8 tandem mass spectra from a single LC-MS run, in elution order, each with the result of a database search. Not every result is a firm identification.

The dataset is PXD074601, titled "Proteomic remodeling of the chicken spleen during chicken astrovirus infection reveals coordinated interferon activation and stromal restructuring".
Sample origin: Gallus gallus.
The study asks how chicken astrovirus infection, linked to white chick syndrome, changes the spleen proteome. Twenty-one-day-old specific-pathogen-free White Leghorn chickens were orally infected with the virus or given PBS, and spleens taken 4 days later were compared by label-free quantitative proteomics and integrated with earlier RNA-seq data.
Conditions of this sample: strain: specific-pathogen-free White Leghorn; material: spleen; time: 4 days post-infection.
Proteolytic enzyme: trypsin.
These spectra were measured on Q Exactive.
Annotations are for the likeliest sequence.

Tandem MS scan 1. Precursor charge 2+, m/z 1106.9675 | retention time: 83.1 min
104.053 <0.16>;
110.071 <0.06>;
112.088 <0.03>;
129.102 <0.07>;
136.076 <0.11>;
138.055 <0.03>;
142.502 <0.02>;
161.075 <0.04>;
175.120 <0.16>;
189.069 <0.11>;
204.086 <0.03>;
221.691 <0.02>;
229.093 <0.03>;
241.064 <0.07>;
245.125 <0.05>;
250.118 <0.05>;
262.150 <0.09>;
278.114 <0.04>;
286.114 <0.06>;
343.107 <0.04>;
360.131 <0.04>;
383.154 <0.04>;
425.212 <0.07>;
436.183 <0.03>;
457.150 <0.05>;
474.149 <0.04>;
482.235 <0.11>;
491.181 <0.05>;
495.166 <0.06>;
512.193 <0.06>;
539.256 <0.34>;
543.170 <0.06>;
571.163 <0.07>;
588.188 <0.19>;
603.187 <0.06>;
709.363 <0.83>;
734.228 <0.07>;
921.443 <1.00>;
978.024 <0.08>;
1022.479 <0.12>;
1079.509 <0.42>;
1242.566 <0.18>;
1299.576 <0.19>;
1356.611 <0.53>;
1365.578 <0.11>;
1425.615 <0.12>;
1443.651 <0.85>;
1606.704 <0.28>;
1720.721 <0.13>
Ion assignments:
104.053 → immonium M
112.088 → immonium R-NH3
136.076 → immonium Y
161.075 → a_2
175.120 → y_1
189.069 → b_2
229.093 → int NN
245.125 → y_2-NH3
250.118 → int NY-CO
262.150 → y_2
278.114 → int NY
286.114 → int GNN
360.131 → int GMGN
425.212 → y_3
474.149 → b_5-NH3
482.235 → y_4
491.181 → b_5
539.256 → y_5
588.188 → b_6-NH3
709.363 → y_7
921.443 → y_9
1022.479 → y_10
1079.509 → y_11
1242.566 → y_12
1299.576 → y_13
1356.611 → y_14
1425.615 → y_15-H2O
1443.651 → y_15
1606.704 → y_16
Peptide call: MGMGNNYSGGYGTPDGLGGYSR with an M+2 precursor (very strong)
Modifications: none
Bonds covered: 16 of 21

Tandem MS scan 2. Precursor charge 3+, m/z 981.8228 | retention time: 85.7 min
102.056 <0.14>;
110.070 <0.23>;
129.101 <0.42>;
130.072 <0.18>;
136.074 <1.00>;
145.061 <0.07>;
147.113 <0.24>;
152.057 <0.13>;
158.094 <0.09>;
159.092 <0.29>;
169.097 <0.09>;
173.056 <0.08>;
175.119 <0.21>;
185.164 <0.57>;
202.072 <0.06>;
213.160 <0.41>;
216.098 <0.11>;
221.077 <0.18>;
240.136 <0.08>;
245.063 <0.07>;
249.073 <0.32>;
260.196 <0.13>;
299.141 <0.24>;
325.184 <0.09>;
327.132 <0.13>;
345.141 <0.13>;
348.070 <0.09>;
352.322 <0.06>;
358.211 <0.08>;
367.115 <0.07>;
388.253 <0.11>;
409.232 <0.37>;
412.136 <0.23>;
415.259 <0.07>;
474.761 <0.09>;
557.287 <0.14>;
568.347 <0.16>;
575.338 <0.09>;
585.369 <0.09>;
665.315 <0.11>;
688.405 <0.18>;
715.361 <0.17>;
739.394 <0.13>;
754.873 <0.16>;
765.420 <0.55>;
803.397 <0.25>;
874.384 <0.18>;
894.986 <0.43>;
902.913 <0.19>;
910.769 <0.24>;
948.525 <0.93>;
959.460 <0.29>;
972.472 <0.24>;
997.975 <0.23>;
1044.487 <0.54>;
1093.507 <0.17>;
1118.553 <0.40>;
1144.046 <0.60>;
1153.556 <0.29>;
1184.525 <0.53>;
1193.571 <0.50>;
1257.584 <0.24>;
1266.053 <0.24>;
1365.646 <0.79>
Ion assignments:
102.056 → immonium E
110.070 → immonium H
129.101 → y_1-H2O
136.074 → immonium Y
145.061 → int SG
147.113 → y_1
159.092 → immonium W
185.164 → a_2
213.160 → b_2
216.098 → int SGA
260.196 → y_2
345.141 → int SGAE
388.253 → y_4
474.761 → y_10 2+
557.287 → b_6
688.405 → y_8
739.394 → b_8-H2O
910.769 → y_27 3+
948.525 → y_10
997.975 → b_19 2+
1144.046 → y_22 2+
1193.571 → y_23 2+
1365.646 → y_27 2+
Peptide call: VLSGAEVTVGHEEEEGGKWPYAGTAGAIK with an M+1 precursor (strong)
Modifications: none
Bonds covered: 8 of 28

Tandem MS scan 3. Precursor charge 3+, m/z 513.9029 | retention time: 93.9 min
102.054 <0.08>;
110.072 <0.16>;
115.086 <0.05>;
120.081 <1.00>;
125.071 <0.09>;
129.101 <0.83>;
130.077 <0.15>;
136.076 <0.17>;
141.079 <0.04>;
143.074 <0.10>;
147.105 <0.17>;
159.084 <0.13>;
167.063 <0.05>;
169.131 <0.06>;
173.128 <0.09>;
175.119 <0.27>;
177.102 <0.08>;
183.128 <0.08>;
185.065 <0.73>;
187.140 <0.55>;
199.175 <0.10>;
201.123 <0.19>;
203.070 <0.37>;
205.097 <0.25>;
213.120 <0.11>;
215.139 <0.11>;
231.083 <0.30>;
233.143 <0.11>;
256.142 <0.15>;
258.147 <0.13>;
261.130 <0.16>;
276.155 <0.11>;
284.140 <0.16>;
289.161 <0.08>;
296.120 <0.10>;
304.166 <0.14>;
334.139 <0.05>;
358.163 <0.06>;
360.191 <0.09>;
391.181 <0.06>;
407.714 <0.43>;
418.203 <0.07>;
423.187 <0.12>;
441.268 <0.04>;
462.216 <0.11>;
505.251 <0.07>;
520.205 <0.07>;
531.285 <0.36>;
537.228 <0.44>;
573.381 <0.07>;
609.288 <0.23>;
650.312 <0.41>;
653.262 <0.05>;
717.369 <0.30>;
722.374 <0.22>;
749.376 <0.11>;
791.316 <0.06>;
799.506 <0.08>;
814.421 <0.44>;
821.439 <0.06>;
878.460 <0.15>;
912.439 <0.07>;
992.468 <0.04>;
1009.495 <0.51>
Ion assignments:
136.076 → immonium Y
175.119 → y_1
360.191 → int PYV
423.187 → y_3
505.251 → y_8 2+
520.205 → y_4-NH3
537.228 → y_4
650.312 → y_5
749.376 → y_6
791.316 → b_7
912.439 → y_7
992.468 → y_8-NH3
1009.495 → y_8
Peptide call: DDN[Deamidated]GKPYVLNC[Methylthio]VR (strong)
Modifications: deamidation on N3 and methylthio (MMTS) blocking on C11
Precursor error: +0.7 ppm
Bonds covered: 7 of 12

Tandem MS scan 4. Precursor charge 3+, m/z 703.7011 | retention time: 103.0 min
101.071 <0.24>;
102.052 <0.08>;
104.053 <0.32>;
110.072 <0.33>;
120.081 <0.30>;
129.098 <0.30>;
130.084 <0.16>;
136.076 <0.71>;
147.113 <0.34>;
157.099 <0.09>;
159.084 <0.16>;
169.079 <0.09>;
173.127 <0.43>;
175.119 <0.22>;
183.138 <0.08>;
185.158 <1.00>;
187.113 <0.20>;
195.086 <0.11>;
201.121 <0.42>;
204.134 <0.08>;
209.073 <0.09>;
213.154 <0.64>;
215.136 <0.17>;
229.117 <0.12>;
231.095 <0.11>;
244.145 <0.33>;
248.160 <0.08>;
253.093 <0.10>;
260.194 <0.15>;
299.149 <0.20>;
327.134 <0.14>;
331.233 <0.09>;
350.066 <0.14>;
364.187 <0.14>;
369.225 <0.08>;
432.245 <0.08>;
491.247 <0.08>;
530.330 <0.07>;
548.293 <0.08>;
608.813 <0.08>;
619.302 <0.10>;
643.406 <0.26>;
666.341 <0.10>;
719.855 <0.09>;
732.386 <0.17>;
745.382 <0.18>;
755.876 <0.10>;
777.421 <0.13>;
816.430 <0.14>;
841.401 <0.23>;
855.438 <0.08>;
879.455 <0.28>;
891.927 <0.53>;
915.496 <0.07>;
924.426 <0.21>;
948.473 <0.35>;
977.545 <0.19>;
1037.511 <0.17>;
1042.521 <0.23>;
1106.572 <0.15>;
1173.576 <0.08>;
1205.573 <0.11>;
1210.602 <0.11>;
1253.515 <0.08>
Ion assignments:
101.071 → immonium Q
110.072 → immonium H
130.084 → y_1-NH3
147.113 → y_1
260.194 → y_2
331.233 → y_3
530.330 → y_5
548.293 → y_10 2+
643.406 → y_6
719.855 → y_13 2+
841.401 → y_16 2+
891.927 → y_17 2+
948.473 → y_18 2+
1210.602 → y_11
Peptide call: IVITGDADIDHDEALAQAIK with an M+1 precursor (very strong)
Modifications: none
Bonds covered: 11 of 19

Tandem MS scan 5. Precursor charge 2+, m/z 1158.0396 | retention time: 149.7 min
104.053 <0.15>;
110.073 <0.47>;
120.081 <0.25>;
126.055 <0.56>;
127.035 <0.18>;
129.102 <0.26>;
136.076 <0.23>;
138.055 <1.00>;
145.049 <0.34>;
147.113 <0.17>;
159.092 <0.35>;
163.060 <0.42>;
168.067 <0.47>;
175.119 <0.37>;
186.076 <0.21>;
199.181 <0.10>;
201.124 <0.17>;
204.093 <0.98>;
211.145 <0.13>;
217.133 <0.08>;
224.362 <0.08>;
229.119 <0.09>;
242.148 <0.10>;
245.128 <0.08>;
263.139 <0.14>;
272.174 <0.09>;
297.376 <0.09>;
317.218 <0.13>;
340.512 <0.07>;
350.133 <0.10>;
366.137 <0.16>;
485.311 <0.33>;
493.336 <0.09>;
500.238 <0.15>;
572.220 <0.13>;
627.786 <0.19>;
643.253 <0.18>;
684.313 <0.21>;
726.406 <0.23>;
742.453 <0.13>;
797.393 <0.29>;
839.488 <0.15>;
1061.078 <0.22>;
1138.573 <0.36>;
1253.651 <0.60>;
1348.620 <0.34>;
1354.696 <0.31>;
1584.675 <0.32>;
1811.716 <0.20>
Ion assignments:
104.053 → immonium M
110.073 → immonium H
120.081 → immonium F
136.076 → immonium Y
175.119 → y_1
201.124 → a_2
229.119 → b_2
350.133 → int SFD
726.406 → y_6
839.488 → y_7
1253.651 → y_11
1354.696 → y_12
Peptide call: DLSFDSYMTPTTDLPLGHFR with an M+2 precursor (moderate)

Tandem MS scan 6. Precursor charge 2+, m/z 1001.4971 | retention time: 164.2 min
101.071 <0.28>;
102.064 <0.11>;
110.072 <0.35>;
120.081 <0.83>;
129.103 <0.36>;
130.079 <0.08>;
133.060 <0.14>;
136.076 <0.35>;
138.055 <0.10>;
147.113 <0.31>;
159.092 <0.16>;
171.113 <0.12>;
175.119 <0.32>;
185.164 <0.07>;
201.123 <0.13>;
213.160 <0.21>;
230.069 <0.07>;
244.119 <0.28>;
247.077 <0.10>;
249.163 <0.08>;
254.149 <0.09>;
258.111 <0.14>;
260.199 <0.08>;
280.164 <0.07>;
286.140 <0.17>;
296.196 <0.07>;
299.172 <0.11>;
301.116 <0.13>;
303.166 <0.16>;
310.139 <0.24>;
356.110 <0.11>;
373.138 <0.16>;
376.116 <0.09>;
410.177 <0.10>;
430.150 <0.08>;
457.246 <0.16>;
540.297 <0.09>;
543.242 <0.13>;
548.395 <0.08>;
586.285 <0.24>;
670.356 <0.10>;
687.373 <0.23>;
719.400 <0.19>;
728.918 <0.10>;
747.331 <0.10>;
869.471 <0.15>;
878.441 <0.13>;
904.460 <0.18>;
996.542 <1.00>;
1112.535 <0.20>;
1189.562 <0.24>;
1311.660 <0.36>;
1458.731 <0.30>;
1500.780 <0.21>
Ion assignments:
101.071 → immonium Q
120.081 → immonium F
129.103 → y_1-H2O
136.076 → immonium Y
147.113 → y_1
171.113 → b_2
286.140 → b_3
301.116 → int GDQ
373.138 → int DQE
457.246 → y_3
543.242 → b_5
586.285 → y_4
687.373 → int PSLLEF
996.542 → y_8
1458.731 → y_12
Peptide call: IGDQEFDSLPSLLEFYK with an M+1 precursor (very strong)
Modifications: none
Bonds covered: 7 of 16

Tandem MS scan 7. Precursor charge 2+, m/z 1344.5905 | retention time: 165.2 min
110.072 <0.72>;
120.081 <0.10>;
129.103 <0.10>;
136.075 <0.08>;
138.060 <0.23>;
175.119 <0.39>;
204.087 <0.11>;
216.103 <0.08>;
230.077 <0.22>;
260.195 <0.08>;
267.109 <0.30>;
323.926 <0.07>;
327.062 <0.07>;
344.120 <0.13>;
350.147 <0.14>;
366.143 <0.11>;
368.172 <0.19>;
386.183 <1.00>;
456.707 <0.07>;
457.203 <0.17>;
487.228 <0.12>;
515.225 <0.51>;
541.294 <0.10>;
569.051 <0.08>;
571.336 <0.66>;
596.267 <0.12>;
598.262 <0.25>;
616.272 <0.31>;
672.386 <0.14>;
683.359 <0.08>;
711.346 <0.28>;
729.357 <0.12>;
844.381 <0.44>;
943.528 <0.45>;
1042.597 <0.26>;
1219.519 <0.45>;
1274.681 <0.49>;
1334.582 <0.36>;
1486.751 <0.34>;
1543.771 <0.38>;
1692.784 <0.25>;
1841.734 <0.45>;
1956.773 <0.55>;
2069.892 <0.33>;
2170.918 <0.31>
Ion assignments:
110.072 → immonium H
120.081 → immonium F
175.119 → y_1
267.109 → int HE
368.172 → b_3-H2O
386.183 → b_3
487.228 → a_4
515.225 → b_4
571.336 → y_4
598.262 → b_5-H2O
616.272 → b_5
672.386 → y_5
711.346 → b_6-H2O
729.357 → b_6
844.381 → b_7
943.528 → y_8
1042.597 → y_9
1274.681 → y_11
1334.582 → precursor-NH3 2+
1486.751 → y_13
1543.771 → y_14
1692.784 → y_15
2069.892 → y_18
2170.918 → y_19
Peptide call: TFHETLDC[Methylthio]C[Methylthio]GPDTMVGTLTPLWR with an M+3 precursor (very strong)
Modifications: methylthio (MMTS) blocking on C8 and methylthio (MMTS) blocking on C9
Bonds covered: 14 of 22

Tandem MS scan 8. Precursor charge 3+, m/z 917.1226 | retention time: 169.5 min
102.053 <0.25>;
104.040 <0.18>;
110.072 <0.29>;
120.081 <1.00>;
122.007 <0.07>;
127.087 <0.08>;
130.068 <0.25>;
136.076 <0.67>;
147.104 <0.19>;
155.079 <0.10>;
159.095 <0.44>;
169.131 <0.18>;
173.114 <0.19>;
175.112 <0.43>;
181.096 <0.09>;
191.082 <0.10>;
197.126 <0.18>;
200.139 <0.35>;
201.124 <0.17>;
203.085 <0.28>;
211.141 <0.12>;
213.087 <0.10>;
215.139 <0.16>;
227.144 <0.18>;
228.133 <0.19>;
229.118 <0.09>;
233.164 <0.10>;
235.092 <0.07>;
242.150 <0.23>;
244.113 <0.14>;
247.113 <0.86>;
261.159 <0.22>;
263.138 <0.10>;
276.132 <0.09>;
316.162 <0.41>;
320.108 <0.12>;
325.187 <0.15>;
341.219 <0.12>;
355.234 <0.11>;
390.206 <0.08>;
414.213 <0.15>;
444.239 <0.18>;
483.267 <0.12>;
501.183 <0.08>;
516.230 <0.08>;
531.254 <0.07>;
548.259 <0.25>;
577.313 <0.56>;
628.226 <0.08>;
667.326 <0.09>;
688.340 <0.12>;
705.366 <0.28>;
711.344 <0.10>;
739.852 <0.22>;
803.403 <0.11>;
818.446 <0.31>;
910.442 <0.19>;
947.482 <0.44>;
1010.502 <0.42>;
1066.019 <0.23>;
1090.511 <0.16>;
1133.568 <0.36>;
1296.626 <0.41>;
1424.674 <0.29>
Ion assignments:
102.053 → immonium E
120.081 → immonium F
136.076 → immonium Y
155.079 → b_2-H2O
325.187 → int PVQ
577.313 → y_5
688.340 → y_6-NH3
705.366 → y_6
818.446 → y_7
910.442 → precursor-H2O 3+
947.482 → y_8
1133.568 → y_9
1296.626 → y_10
1424.674 → y_11
Peptide call: ATYSGVSLFSNPVQYWEIQPSAFR with an M+2 precursor (strong)
Modifications: none
Bonds covered: 7 of 23